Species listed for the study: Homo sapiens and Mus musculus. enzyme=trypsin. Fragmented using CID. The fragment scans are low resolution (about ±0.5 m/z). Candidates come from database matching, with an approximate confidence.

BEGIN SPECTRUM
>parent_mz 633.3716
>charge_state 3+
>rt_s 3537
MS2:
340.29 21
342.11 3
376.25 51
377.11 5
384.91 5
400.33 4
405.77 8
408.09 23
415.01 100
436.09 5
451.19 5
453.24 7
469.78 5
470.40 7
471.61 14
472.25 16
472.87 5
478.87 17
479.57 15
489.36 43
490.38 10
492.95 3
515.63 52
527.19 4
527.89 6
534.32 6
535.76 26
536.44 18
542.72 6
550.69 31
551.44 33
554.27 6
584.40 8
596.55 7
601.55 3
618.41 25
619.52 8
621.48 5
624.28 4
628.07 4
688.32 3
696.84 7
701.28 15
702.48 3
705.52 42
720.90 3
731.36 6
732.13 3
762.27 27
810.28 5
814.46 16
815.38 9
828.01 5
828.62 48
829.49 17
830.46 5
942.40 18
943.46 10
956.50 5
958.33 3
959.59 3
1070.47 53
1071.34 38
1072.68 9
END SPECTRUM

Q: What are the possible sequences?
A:
- [TMT6plex]-QVDELQQPLELK[TMT6plex] (prob. 0.99)

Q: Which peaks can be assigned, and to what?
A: 376.25 (y1); 377.11 (y1+i); 415.01 (y5^2); 471.61 (b6^2); 478.87 (y6^2); 489.36 (y2); 490.38 (y2+i); 535.76 (b7^2); 554.27 (b3-H2O); 584.40 (b8^2); 618.41 (y3); 619.52 (y3+i); 701.28 (b4); 702.48 (b4+i); 705.52 (b10^2); 814.46 (b5); 815.38 (b5+i); 828.62 (y5); 829.49 (y5+i); 942.40 (b6); 943.46 (b6+i); 956.50 (y6); 1070.47 (b7); 1071.34 (b7+i)

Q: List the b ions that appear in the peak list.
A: b4, b5, b6, b7, b8 and b10.

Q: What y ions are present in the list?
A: y1, y2, y3, y5 and y6.

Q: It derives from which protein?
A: Signal transducer and activator of transcription 2 (STAT2, P52630, Homo sapiens), residues 702 to 713; number of other genes with the same peptide: 1.